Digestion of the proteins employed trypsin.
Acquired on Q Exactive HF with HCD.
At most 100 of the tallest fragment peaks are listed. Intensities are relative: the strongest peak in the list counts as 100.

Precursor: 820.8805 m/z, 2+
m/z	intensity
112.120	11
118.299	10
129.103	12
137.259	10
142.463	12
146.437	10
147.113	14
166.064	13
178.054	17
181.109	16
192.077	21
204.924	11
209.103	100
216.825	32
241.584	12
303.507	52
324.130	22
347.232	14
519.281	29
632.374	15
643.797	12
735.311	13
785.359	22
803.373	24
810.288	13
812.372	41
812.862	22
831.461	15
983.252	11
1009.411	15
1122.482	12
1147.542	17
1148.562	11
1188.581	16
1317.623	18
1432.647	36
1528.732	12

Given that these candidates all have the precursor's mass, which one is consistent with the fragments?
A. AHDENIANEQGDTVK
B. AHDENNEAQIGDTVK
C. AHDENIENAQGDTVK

B, which is AHDENNEAQIGDTVK.

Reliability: 99%
Explained peaks: y1 (147.113); y3 (347.232); y5 (519.281); y8 (831.461); y11 (1188.581); y12 (1317.623); y13 (1432.647); y14²⁺ (785.359); b2 (209.103); b3 (324.130); b7 (810.288); b9 (1009.411); b10 (1122.482); y1-H2O (129.103); a2 (181.109); prec-NH3²⁺ (812.372)